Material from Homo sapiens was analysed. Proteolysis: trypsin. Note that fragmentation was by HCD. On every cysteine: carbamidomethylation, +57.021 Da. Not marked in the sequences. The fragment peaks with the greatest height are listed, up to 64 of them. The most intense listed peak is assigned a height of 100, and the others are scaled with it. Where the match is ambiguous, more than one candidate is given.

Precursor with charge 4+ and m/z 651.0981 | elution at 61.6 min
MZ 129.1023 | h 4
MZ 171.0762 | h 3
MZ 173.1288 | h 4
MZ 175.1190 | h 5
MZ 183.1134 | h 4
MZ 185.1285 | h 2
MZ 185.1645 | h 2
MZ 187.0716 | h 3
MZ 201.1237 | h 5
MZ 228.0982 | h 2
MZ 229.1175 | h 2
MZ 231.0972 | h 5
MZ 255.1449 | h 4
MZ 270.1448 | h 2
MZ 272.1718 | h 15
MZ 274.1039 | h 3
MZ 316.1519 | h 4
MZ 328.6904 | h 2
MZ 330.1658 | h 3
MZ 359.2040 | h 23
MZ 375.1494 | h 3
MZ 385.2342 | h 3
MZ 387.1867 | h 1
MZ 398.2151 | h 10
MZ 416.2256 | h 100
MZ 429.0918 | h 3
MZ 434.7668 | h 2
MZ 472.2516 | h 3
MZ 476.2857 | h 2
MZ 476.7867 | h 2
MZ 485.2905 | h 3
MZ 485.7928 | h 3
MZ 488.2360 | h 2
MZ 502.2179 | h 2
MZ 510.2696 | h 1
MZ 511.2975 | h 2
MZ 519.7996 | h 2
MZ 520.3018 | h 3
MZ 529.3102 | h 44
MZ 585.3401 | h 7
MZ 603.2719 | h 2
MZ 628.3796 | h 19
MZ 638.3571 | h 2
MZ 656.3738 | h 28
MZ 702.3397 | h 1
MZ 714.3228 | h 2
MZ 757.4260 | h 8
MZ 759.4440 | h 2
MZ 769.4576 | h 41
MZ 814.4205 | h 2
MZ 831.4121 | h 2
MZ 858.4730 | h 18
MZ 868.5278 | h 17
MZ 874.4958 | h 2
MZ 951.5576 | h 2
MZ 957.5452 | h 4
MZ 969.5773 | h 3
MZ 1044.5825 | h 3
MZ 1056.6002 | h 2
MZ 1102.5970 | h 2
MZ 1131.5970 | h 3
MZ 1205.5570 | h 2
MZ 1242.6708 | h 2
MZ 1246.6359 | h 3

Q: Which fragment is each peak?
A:
int VT-CO	173.1288
y1	175.1190
int VT-H2O	183.1134
int AL	185.1285
int GE	187.0716
int VT	201.1237
int LD	229.1175
int TE	231.0972
y2-NH3	255.1449
y2	272.1718
int SGE	274.1039
int LDS	316.1519
b8²⁺	328.6904
int VTE	330.1658
y3	359.2040
int TSGE	375.1494
b9²⁺	385.2342
int SGEL	387.1867
y4-H2O	398.2151
y4	416.2256
b10²⁺	434.7668
b6	472.2516
b11-H2O²⁺	476.2857
b11-H2O²⁺+i	476.7867
b11²⁺	485.2905
b11²⁺+i	485.7928
y5-H2O	511.2975
b12-H2O²⁺	519.7996
b12-H2O²⁺+i	520.3018
y5	529.3102
b7	585.3401
y6	628.3796
b8-H2O	638.3571
b8	656.3738
y7	757.4260
b9	769.4576
b18-NH3²⁺	814.4205
y8	858.4730
b10	868.5278
b11-H2O	951.5576
y9	957.5452
b11	969.5773
b12	1056.6002
y11	1131.5970
b14	1242.6708
y12	1246.6359

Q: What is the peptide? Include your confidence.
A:
  KGGGTALAIVTSGELDSSVTEVLGSPR - 0.99